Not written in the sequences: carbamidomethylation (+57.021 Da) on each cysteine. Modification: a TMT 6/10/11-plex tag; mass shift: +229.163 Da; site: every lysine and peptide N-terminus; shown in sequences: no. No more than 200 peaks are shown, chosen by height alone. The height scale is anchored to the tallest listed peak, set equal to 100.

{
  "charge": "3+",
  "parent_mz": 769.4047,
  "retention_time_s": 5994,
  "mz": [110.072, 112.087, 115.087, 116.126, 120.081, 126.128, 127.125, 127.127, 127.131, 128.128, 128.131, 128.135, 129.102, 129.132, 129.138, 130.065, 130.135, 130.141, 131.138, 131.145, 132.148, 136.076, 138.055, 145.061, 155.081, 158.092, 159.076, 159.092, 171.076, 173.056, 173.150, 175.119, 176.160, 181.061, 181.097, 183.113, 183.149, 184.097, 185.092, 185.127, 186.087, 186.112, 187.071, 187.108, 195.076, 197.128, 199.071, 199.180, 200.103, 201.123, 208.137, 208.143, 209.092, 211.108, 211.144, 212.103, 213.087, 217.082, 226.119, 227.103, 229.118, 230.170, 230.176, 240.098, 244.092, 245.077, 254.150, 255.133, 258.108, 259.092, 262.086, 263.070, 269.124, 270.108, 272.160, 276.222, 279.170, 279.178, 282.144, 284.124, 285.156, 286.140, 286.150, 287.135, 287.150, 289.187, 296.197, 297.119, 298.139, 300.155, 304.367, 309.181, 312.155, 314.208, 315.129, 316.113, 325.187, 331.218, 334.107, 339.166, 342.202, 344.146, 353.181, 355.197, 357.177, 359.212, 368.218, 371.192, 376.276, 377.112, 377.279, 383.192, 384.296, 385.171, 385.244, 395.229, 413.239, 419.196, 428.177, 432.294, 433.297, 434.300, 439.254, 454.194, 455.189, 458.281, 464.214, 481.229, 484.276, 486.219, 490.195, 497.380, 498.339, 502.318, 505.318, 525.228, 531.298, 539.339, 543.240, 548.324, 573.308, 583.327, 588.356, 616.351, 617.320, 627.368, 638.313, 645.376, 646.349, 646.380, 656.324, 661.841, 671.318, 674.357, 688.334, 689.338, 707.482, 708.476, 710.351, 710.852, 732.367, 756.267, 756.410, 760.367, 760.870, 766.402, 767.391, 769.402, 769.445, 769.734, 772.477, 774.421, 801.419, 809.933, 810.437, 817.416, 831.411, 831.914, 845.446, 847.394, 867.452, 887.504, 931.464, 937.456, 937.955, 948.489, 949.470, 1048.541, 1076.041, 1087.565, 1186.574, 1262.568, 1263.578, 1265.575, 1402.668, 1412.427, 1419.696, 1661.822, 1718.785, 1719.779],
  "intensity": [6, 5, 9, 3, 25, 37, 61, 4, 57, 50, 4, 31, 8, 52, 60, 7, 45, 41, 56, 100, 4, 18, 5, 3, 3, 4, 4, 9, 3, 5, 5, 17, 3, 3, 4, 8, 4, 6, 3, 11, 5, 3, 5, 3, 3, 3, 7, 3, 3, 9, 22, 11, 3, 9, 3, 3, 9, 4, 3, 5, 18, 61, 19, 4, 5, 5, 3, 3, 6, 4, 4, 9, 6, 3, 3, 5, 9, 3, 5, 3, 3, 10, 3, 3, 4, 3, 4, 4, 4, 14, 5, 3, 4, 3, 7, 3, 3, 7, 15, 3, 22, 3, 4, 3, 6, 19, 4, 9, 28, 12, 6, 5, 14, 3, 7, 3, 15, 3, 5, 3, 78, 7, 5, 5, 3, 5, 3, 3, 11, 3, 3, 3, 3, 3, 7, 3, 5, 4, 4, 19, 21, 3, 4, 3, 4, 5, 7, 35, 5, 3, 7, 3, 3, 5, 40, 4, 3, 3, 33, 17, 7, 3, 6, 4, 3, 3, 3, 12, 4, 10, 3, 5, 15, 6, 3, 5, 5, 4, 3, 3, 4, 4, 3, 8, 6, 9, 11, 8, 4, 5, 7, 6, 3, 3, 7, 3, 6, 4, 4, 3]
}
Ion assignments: {"376.276": "y1+ +K", "433.297": "y2+ +G", "548.324": "y3+ +N(+0.98)", "645.376": "y4+ +P", "774.421": "y5+ +E", "887.504": "y6+ +I", "809.933": "y12++", "867.452": "y13++ +D", "359.212": "b1+ +E", "458.281": "b2+ +V", "573.308": "b3+ +D", "688.334": "b4+ +D", "801.419": "b5+ +L", "948.489": "b6+ +F", "617.320": "b8++ +RE", "1419.696": "b10+ +AD", "710.351": "b10++", "1661.822": "b12+ +IE", "831.411": "b12++", "937.456": "b14++ +PN(+0.98)", "531.298": "y3-NH3+", "627.368": "y4-H2O+", "756.410": "y5-H2O+", "1087.565": "b7-NH3+", "1402.668": "b10-NH3+", "331.218": "a1+", "769.402": "precursor+++", "270.108": "internal-PN(+0.98)G", "300.155": "internal-ADI", "316.113": "internal-EAD", "344.146": "internal-DDL", "112.087": "immonium R-NH3", "120.081": "immonium F", "230.170": "tag ion", "126.128": "reporter", "127.125": "reporter", "127.127": "reporter", "127.131": "reporter", "128.128": "reporter", "128.131": "reporter", "128.135": "reporter", "129.132": "reporter", "129.138": "reporter", "130.135": "reporter", "130.141": "reporter", "131.138": "reporter", "131.145": "reporter", "132.148": "reporter isotope", "377.279": "y1+ isotope", "434.300": "y2+ isotope", "646.380": "y4+ isotope", "689.338": "b4+ isotope", "710.852": "b10++ isotope", "769.734": "precursor+++ isotope", "810.437": "y12++ isotope", "831.914": "b12++ isotope", "937.955": "b14++ isotope"}
Assignment: EVDDLFREADIEPN(+0.98)GK
How sure: very high
Elemental formula: C95[13C]8H162N22[15N]2O35 | Precursor mass error: +3.4 ppm | Explained intensity: 60% | Bonds covered: 13 of 15 | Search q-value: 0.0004 | Source protein: Calmodulin-like protein 4 (CALML4, Q96GE6) | Measured neutral mass: 2305.192 Da

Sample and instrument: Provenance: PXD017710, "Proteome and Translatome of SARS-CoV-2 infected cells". This one is from Homo sapiens. Enzyme used for proteolysis: trypsin. Tandem mass spectra were obtained on Q Exactive HF by means of HCD fragmentation.